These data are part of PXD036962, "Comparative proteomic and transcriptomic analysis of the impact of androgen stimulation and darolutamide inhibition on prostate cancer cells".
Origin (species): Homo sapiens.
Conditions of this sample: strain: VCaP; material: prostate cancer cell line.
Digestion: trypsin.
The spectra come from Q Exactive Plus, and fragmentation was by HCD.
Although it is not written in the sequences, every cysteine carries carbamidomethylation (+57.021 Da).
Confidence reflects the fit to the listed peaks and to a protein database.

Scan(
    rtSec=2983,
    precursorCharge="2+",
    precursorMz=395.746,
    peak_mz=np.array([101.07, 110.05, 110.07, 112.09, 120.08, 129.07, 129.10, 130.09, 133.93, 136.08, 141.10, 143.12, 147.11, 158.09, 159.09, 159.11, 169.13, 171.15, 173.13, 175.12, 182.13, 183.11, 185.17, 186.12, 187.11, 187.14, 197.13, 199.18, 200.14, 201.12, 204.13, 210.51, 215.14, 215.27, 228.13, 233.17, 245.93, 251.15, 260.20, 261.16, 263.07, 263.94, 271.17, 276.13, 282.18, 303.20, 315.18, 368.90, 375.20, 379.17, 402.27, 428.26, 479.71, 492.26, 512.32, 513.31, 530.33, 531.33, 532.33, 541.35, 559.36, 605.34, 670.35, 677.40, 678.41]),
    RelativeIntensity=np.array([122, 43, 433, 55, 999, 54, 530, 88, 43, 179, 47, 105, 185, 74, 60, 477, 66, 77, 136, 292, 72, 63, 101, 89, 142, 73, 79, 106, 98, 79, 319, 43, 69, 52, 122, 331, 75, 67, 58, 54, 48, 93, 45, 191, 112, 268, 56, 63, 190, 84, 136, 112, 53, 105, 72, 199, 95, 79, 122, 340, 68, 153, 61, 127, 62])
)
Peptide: LFQVVGK
Est. probability: 0.99
Other contenders: -
Modified residues: none; Chemical formula: C38H63N9O9; Monoisotopic mass: 789.4749 Da; Cleavages seen: 6 of 6; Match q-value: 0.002; Species: Homo sapiens; Precursor neutral mass: 789.477 Da; Residues whose order the peaks leave open: none
Annotation: 101.07 = imm(Q) | 120.08 = imm(F) | 129.10 = y1-H2O | 130.09 = y1-NH3 | 147.11 = y1 | 186.12 = y2-H2O | 187.11 = y2-NH3 | 204.13 = y2 | 233.17 = a2 | 261.16 = b2 | 303.20 = y3 | 375.20 = internal FQV | 402.27 = y4 | 513.31 = y5-NH3 | 530.33 = y5 | 677.40 = y6